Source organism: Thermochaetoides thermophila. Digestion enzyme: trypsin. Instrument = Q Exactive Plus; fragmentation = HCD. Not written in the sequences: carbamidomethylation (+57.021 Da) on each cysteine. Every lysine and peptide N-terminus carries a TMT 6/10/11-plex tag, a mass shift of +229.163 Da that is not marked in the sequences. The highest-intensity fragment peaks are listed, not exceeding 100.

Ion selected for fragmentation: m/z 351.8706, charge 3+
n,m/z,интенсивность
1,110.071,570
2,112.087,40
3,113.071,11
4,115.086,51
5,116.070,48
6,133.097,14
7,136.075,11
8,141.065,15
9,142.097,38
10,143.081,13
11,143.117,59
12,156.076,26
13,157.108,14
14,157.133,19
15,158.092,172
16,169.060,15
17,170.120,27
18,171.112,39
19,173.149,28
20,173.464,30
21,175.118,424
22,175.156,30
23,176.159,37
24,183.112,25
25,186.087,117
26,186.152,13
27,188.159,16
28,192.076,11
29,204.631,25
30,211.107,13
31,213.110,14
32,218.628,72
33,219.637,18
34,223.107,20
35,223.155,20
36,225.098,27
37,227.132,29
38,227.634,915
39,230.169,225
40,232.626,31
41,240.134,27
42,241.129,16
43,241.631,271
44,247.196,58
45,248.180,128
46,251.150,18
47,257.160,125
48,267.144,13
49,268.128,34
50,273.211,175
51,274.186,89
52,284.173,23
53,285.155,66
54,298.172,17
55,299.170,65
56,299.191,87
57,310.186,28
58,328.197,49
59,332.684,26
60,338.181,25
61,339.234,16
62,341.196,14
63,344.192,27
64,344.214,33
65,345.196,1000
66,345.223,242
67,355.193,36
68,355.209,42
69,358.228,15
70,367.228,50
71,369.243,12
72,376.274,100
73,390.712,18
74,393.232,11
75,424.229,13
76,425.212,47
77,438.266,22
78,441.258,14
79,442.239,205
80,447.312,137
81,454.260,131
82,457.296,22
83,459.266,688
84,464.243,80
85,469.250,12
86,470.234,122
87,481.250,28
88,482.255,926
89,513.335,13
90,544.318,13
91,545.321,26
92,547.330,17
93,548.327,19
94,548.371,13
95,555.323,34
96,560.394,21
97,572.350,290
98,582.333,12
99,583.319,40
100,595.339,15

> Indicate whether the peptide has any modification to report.
Yes, the peptide carries deamidation on N1.

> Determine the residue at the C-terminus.
Arginine, i.e. R.

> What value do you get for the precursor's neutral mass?
With 1.00728 as the proton mass, (m/z − 1.00728) × 3 = 1052.590 Da.

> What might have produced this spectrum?
- N[Deamidated]HLNAVR [0.99]

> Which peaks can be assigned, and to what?
110.071 immonium H
112.087 immonium R-NH3
143.117 int AV-CO
157.108 y1-H2O+
158.092 y1-NH3+
171.112 int AV
175.118 y1+
186.087 int NA
223.155 int HL-CO
230.169 whole tag
232.626 b2-H2O++
241.631 b2++
251.150 int HL
257.160 y2-NH3+
274.186 y2+
285.155 int NAV
298.172 b3++
299.170 int LNA
328.197 y3-NH3+
345.196 b1+
345.223 y3+
355.193 b4++
355.209 y6++
390.712 b5++
441.258 y4-H2O+
442.239 y4-NH3+
454.260 a2+
459.266 y4+
464.243 b2-H2O+
482.255 b2+
555.323 y5-NH3+
572.350 y5+
595.339 b3+